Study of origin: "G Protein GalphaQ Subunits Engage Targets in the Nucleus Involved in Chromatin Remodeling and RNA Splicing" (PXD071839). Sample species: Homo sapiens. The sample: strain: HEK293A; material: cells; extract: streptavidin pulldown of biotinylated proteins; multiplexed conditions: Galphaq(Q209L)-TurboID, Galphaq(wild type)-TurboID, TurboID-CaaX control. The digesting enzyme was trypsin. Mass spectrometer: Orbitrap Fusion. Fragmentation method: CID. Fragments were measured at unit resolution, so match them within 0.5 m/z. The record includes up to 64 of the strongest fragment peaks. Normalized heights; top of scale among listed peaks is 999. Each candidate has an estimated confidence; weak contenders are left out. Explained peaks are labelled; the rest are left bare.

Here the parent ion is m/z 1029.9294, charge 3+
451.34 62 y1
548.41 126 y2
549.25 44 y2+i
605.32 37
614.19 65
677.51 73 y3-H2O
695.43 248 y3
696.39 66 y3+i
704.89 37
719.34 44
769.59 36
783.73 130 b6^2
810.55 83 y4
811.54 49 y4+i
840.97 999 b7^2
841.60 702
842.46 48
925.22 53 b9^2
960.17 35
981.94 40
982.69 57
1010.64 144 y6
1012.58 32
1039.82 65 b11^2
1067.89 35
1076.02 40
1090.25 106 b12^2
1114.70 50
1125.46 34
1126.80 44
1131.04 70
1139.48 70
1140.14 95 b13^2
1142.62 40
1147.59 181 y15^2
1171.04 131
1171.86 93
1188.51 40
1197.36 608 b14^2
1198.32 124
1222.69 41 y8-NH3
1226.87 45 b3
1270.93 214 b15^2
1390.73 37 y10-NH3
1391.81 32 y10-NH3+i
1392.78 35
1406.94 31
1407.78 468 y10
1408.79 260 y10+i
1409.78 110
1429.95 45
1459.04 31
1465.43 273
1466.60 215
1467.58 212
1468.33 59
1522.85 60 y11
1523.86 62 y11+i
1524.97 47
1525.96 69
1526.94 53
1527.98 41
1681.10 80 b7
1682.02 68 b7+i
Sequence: (tmtpro)-GK(tmtpro)K(tmtpro)PIEDPANDTVDFPK(tmtpro) (99%)
Chemical formula: C115[13C]28H231N25[15N]8O40
Calculated monoisotopic mass: 3086.7758 Da
Explained intensity: 59%
Backbone bonds with an ion: 11 of 16
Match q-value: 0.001
Protein: Catenin delta-1 (CTNND1, O60716)
Species: Homo sapiens